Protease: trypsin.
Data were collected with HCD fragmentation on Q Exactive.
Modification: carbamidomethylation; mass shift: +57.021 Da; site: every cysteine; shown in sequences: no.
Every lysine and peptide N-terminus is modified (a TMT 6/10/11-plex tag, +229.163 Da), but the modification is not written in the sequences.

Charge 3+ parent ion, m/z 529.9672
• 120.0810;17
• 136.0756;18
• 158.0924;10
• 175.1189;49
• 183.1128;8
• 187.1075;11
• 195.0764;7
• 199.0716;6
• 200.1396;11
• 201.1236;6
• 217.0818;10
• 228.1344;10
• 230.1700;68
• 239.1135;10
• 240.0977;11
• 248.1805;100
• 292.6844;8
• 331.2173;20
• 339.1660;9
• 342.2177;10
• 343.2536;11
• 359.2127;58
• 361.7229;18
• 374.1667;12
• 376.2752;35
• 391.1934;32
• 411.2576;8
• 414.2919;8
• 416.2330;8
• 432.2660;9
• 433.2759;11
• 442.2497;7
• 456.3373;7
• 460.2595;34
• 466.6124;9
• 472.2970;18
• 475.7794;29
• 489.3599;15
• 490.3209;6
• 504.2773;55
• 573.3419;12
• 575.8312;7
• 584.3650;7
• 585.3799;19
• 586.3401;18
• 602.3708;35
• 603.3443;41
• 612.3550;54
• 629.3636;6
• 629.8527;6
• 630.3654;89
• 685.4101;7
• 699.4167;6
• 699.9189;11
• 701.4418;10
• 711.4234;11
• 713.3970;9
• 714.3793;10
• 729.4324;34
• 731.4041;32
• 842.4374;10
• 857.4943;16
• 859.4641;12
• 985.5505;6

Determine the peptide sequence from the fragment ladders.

Converting the precursor at m/z 529.9672 (3+) to neutral mass gives 1586.880 Da.

We read the y series from the C-terminus, starting from water plus a proton (19.018):
y1 175.1189: +156.1011 = R
y3 391.1934: +216.0745 = a gap consistent with D + T, or E + S
y4 504.2773: +113.0839 = L/I
y5 603.3443: +99.0670 = V
y6 731.4041: +128.0598 = Q
y7 859.4641: +128.0600 = Q
Step from the final y ion to the whole peptide (MH+): 728.42 = a stretch that the mass alone does not identify

With a proton (1.007) as the starting point, the b ladder from the N-terminus reads:
b1 359.2127: +358.2054 = a gap consistent with E, after taking off the terminal +229.16
b2 472.2970: +113.0843 = L/I
b4 630.3654: +158.0684 = a gap consistent with A + S, or G + T
b5 729.4324: +99.0670 = V
b6 857.4943: +128.0619 = Q
b7 985.5505: +128.0562 = Q

What the steps support is {358.2054}L{158.0684}VQQVL{216.0745}R; they leave the rest open. I and L are not distinguished.

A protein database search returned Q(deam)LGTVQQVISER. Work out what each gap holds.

358.2054 = (tmt)-Q(deam) (calculated 358.206)
158.0684 = GT (calculated 158.069)
216.0745 = SE (calculated 216.075)
Whole peptide: calculated 1586.883 Da, measured 1586.880.

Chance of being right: 0.99
Annotated peaks: y_1 (175.1189); y_3 (391.1934); y_4 (504.2773); y_5 (603.3443); y_6 (731.4041); y_7 (859.4641); b_1 (359.2127); b_2 (472.2970); b_4 (630.3654); b_5 (729.4324); b_6 (857.4943); b_7 (985.5505); y_1-17 (158.0924); y_3-17 (374.1667); y_6-18 (713.3970); y_6-17 (714.3793); y_7-17 (842.4374); b_4-18 (612.3550); b_5-18 (711.4234); a_1 (331.2173); a_4 (602.3708); a_5 (701.4418); TV-18 internal (183.1128); SE-18 internal (199.0716); VQ-28 internal (200.1396); TV internal (201.1236); SE internal (217.0818); VQ internal (228.1344); whole tag (230.1700)